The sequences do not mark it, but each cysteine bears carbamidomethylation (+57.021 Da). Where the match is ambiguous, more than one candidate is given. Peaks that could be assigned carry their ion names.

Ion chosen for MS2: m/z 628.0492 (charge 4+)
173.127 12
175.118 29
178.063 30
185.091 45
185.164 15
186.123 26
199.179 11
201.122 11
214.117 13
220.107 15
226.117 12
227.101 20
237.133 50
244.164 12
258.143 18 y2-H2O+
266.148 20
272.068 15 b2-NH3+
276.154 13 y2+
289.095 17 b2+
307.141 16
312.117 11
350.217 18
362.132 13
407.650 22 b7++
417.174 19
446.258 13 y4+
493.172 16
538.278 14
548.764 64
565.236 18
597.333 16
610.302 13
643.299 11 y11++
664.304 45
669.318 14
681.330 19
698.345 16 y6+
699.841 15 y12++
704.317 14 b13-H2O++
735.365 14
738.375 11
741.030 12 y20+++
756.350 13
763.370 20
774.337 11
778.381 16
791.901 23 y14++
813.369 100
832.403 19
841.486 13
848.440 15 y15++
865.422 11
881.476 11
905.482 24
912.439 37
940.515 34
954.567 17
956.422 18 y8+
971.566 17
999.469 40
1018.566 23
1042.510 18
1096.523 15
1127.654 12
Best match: CQEMGAHLAILSNKEEHDAVEK
Match confidence: 0.90
Could also be: none
Modifications: only the fixed ones
Chemical formula: C104H169N31O37S2
Calculated monoisotopic mass: 2508.1737 Da
Precursor mass error: -2.4 ppm
Share of listed intensity explained: 17%
Backbone bonds with an ion: 9 of 21
Protein match: C-type lectin domain containing 1 (cldc1, A0A671YLQ2)
Residues: 112-133
Observed mass: 2508.168 Da

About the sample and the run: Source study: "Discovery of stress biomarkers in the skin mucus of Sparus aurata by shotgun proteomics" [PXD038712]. Species sampled: Sparus aurata. Gilthead seabream were exposed to mild and more intense levels of different stressors (overcrowding, repeated net-handling, hypoxia) in triplicate tanks, with four fish per tank sampled. Skin mucus proteomes were profiled by shotgun proteomics to find minimally invasive stress biomarkers and stress-related pathway changes. Recorded for this sample: material: skin mucus; treatment: hypoxia. Digestion protease: trypsin. Measured on Q Exactive.